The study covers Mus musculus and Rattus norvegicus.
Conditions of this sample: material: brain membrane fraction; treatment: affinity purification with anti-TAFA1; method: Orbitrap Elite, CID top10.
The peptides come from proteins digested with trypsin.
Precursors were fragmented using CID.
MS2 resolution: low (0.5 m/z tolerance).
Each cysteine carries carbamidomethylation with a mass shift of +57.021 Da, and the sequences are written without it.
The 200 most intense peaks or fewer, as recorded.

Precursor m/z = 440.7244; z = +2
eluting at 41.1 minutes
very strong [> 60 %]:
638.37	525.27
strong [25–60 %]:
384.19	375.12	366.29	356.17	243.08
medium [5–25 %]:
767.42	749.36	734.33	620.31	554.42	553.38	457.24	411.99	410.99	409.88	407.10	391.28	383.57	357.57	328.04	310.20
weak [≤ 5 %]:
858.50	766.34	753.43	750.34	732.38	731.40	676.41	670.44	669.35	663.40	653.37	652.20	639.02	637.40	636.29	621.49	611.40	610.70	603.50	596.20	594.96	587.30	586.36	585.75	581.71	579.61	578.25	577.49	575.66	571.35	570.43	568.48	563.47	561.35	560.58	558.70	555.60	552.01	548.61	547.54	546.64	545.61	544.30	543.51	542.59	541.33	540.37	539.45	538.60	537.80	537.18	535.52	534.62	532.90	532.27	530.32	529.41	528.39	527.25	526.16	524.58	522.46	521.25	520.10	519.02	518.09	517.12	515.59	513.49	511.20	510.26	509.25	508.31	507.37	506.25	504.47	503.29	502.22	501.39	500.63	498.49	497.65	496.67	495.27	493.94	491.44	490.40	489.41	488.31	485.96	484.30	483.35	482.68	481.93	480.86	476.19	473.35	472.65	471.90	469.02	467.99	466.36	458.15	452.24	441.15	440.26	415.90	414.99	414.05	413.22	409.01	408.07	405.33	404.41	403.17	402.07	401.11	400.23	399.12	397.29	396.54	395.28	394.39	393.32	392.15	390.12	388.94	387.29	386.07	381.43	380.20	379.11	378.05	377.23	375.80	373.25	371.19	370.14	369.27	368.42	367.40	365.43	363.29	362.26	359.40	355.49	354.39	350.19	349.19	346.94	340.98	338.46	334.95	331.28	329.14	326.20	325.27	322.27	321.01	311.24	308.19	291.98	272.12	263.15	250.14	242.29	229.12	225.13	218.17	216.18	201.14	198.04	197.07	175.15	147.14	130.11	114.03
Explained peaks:
y(1): 147.14
y(2): 310.20
y(4): 525.27
y(5): 638.37
y(6): 767.42
y(6) 2+: 384.19
b(2): 243.08
b(3): 356.17
b(4): 457.24
b(5): 571.35
b(6): 734.33
y(5)-H2O: 620.31
y(6)-H2O: 749.36
b(2)-H2O: 225.13
b(5)-H2O: 553.38
b(4) iso1: 458.15
y(4) iso1: 526.16
y(5)-H2O iso1: 621.49
y(6)-H2O iso1: 750.34
Candidates:
1) (ac)-AELTNYK | very strong, 99%
PTMs: acetylation on the N-terminus; Molecular formula: C39H61N9O14; Theoretical neutral mass: 879.4338 Da; Share of listed intensity explained: 42%; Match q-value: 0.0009; Measured neutral mass: 879.434 Da; Residues whose order the peaks leave open: none